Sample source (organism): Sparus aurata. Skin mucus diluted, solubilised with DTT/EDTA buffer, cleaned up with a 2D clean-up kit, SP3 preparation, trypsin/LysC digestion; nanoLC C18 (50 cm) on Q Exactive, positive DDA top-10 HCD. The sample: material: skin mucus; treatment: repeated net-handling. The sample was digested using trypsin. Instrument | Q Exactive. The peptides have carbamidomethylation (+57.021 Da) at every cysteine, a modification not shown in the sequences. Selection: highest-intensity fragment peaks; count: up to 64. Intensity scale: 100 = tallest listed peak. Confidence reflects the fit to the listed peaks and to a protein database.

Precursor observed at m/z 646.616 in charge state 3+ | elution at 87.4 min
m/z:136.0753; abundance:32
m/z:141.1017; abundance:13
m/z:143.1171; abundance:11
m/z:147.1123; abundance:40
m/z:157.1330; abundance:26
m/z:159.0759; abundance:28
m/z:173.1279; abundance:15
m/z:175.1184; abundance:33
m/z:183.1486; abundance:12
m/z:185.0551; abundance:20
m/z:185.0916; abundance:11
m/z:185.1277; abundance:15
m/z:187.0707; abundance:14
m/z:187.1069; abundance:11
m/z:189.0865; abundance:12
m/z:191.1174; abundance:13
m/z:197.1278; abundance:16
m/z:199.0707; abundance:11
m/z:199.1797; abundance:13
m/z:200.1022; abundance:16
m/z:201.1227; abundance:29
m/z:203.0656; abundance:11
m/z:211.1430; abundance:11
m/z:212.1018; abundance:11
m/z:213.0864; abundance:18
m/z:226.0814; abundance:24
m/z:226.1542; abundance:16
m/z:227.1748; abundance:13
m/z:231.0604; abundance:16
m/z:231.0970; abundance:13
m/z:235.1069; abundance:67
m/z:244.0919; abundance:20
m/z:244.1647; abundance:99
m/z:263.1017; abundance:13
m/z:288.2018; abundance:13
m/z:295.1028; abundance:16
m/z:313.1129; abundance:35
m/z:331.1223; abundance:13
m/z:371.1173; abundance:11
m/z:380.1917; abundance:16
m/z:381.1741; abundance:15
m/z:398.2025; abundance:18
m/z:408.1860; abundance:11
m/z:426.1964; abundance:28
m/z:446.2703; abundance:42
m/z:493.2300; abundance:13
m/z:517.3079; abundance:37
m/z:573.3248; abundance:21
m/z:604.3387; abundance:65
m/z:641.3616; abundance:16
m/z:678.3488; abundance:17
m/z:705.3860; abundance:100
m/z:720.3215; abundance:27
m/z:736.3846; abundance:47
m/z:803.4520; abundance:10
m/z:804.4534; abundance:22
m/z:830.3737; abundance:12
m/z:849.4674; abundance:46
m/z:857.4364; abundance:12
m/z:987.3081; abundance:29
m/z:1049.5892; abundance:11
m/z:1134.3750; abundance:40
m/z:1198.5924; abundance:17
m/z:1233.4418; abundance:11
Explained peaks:
ion	m/z
y1	175.1184
a2	203.0656
b2	231.0604
y2	288.2018
y4	446.2703
y5	517.3079
y6	604.3387
y7	705.3860
y8	804.4534
b9	987.3081
b10	1134.3750
b11	1233.4418
Assignment: DDDSNGHMDFVTSASALR
Match probability: 99%
Backbone bonds with an ion: 9 of 17
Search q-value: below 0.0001
Protein match: Ubiquitin-like modifier-activating enzyme 6 (UBA6, A0A671UDF8)
Position in protein: 819-836
Precursor neutral mass: 1936.826 Da
Looks chimeric with: ENSLLYSEIPK, 2+, precursor 646.84. Ions: y1 147.1123, b2 244.0919, y2 244.1647, b3 331.1223, y5 573.3248, y6 736.3846, y7 849.4674, y9 1049.5892